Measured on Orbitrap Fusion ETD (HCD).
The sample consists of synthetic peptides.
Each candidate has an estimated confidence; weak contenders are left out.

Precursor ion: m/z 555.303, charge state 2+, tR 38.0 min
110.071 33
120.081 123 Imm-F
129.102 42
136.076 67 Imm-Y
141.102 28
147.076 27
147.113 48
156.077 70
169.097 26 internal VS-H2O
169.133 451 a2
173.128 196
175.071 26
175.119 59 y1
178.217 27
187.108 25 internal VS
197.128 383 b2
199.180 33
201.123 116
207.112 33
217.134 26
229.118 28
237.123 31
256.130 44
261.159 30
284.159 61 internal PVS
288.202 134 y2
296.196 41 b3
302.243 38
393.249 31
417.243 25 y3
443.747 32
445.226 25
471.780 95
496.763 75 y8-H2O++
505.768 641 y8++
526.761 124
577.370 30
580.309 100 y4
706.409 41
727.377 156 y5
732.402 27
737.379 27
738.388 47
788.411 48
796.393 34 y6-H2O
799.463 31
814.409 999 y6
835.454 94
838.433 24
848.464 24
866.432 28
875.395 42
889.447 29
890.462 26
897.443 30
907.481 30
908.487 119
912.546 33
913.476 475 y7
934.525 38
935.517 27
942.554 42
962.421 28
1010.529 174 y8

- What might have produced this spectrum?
  VPVSFYEIR (0.99)